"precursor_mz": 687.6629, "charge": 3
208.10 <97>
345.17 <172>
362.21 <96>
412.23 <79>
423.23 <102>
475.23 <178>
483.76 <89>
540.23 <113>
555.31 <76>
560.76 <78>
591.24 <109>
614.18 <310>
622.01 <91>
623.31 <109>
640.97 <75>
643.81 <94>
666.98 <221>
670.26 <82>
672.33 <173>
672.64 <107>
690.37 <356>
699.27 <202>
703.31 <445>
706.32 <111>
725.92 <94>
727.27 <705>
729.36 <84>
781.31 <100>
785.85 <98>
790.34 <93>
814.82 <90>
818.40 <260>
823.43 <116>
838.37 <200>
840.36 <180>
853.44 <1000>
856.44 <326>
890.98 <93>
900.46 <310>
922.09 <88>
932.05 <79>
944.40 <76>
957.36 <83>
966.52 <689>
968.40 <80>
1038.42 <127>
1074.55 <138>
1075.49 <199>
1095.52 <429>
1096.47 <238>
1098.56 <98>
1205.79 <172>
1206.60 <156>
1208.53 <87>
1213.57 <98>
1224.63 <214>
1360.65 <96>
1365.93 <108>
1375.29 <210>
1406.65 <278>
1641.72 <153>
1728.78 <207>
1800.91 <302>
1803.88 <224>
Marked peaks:
- y6, 690.37
- y7 +Y, 853.44
- y8 +I, 966.52
- y8(2+), 483.76
- y10(2+) +QE(+21.98), 623.31
- y15(2+), 900.46
- b6, 703.31
- y14-17(2+), 856.44
ID: NM(+15.99)AEQIIQEIYSQIQSK plus a sodium ion in place of a proton (+21.982 Da), site not determined
Confidence: weak, 40%
Lower-ranked matches: another sequence or form [weak, 60%]
Measured neutral mass: 2059.967 Da

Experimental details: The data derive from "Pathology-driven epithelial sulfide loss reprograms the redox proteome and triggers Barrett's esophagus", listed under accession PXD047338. Origin (species): Homo sapiens. Proteolysis: trypsin. The instrument used was timsTOF Pro 2.